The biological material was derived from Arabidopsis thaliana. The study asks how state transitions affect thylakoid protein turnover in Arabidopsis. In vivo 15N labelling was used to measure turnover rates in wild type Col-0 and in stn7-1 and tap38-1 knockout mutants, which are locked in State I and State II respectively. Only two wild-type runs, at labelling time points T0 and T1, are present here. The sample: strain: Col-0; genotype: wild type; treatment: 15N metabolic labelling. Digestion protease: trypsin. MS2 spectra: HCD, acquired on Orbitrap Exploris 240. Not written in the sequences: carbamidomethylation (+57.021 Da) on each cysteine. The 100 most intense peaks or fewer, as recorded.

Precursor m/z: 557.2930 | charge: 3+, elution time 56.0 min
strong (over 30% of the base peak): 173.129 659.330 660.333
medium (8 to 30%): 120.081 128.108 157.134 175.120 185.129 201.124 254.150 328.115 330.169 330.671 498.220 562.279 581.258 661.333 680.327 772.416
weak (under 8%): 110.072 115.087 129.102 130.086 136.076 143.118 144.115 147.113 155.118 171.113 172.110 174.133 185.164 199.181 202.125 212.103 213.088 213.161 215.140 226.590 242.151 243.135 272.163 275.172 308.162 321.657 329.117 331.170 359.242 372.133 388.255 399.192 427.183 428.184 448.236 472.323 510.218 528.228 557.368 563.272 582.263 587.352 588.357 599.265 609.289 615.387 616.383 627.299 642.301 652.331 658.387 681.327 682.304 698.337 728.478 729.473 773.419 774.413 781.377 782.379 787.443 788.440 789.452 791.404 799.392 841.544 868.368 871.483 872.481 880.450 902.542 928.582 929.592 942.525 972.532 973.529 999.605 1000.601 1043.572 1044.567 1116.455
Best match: VTPDDVATVIPNCLR (very high)
Modifications: only the fixed ones
Molecular formula: C71H120N20O24S
Intensity explained: 63%
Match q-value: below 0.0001
Measured neutral mass: 1668.857 Da
Peak assignments:
143.118	int(VA-CO)
171.113	int(VA)
173.129	a_2
174.133	a_2 13C
175.120	y_1
185.164	int(VI-CO)
201.124	b_2
202.125	b_2 13C
212.103	int(PN)
213.088	int(PD)
213.161	int(VI)
321.657	y_5-NH3 2+
328.115	int(PDD)
329.117	int(PDD) 13C
330.169	y_5 2+
330.671	y_5 2+ 13C
331.170	y_5 2+ 13C2
372.133	int(PNC)
427.183	int(PDDV)
428.184	int(PDDV) 13C
448.236	y_3
498.220	int(PDDVA)
510.218	b_5-H2O
528.228	b_5
562.279	y_4
609.289	b_6-H2O
627.299	b_6
642.301	y_5-NH3
659.330	y_5
660.333	y_5 13C
661.333	y_5 13C2
680.327	b_7-H2O
681.327	b_7-H2O 13C
698.337	b_7
772.416	y_6
773.419	y_6 13C
781.377	b_8-H2O
782.379	b_8-H2O 13C
799.392	b_8
871.483	y_7
872.481	y_7 13C
880.450	b_9-H2O
972.532	y_8
973.529	y_8 13C
1043.572	y_9
1044.567	y_9 13C
Likely also present: LASLLQVLQK (2+, m/z 556.86): y_1 147.113, b_2 185.129, b_3 272.163, y_2 275.172, y_3 388.255, y_5 615.387, y_8 928.582